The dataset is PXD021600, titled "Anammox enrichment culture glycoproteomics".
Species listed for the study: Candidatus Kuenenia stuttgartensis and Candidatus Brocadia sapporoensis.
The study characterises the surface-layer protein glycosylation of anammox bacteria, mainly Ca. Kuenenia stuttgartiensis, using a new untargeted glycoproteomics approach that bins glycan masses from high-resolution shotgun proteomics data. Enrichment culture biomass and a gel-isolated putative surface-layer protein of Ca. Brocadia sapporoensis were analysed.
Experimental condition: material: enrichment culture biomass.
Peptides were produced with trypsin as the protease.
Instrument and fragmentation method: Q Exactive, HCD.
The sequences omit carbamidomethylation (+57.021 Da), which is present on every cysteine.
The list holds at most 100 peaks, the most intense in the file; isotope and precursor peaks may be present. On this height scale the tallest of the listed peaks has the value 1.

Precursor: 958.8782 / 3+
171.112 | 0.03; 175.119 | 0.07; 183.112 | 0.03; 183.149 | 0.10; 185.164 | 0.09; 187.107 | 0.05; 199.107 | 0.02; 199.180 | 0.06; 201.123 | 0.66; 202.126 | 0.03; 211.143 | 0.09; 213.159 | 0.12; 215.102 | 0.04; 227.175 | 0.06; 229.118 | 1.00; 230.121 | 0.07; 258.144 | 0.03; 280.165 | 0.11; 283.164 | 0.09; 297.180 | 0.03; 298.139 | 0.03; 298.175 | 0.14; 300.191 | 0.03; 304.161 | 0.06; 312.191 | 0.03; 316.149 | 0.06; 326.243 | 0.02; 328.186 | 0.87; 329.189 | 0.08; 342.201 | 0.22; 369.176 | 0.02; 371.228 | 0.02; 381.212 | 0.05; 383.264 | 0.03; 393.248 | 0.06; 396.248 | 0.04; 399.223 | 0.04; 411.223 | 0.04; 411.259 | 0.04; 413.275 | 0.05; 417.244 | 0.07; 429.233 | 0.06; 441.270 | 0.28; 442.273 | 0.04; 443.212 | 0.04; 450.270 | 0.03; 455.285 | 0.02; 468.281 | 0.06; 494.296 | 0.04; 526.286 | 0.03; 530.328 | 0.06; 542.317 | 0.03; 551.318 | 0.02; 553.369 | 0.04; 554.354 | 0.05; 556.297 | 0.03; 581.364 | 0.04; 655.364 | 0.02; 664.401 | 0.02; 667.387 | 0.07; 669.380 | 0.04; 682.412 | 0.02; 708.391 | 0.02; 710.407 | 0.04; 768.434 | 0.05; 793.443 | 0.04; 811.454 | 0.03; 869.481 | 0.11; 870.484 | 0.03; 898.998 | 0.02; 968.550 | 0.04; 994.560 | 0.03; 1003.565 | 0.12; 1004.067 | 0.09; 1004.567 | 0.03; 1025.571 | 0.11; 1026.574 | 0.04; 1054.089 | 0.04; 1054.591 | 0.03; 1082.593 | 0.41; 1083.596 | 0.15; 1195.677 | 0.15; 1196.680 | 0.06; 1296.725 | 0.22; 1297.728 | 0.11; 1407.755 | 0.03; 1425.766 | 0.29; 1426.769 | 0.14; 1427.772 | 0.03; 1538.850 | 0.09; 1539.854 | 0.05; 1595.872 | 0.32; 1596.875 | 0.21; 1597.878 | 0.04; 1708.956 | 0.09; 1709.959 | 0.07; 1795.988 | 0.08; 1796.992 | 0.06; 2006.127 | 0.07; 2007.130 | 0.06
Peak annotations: 175.119 [y1 +R], 304.161 [y2 +E], 417.244 [y3 +I], 530.328 [y4 +L], 667.387 [y5 +H], 768.434 [y6 +T], 968.550 [y8 +VT], 1025.571 [y9 +G], 1082.593 [y10 +G], 1195.677 [y11 +L], 1296.725 [y12 +T], 1425.766 [y13 +E], 1538.850 [y14 +I], 1595.872 [y15 +G], 1708.956 [y16 +L], 1795.988 [y17 +S], 1003.565 [y19^2+ +PL], 1054.089 [y20^2+ +T], 229.118 [b2 +DL], 328.186 [b3 +V], 441.270 [b4 +L], 554.354 [b5 +L], 669.380 [b6 +D], 2006.127 [b20], 1407.755 [y13-H2O], 994.560 [y19-H2O^2+], 201.123 [a2], 300.191 [a3], 413.275 [a4], 171.112 [int. LG], 183.149 [int. PL-CO], 185.164 [int. LV-CO], 187.107 [int. DV-CO], 199.107 [int. TP], 199.180 [int. LL-CO], 211.143 [int. PL], 213.159 [int. LV], 215.102 [int. DV], 227.175 [int. LL], 258.144 [int. SLG], 280.165 [int. VTP-H2O], 298.139 [int. DVT-H2O], 298.175 [int. VTP], 312.191 [int. TPL], 316.149 [int. DVT], 326.243 [int. LVL], 342.201 [int. LLD], 371.228 [int. LSLG], 399.223 [int. TPLS], 411.259 [int. VTPL], 429.233 [int. LDVT], 468.281 [int. PLSLG], 581.364 [int. PLSLGI], 202.126 [a2 isotope], 230.121 [b2 isotope], 329.189 [b3 isotope], 442.273 [b4 isotope], 1004.067 [y19^2+ isotope], 1004.567 [y19^2+ 2nd isotope], 1026.574 [y9 isotope], 1054.591 [y20^2+ isotope], 1083.596 [y10 isotope], 1196.680 [y11 isotope], 1297.728 [y12 isotope], 1426.769 [y13 isotope], 1427.772 [y13 2nd isotope], 1539.854 [y14 isotope], 1596.875 [y15 isotope], 1597.878 [y15 2nd isotope], 1709.959 [y16 isotope], 1796.992 [y17 isotope], 2007.130 [b20 isotope]
Likeliest peptide: DLVLLDVTPLSLGIETLGGVTTHLIER (very high)
Chemical formula: C129H220N32O41
Precursor mass error: +0.5 ppm
Explained intensity: 89%
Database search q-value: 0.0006
Protein: Chaperone protein DnaK (hsp70, Q1Q6N6)
Protein's organism: Kuenenia stuttgartiensis
Observed mass: 2873.613 Da
Order not fixed by the main ion series: D1-L2, P9-L10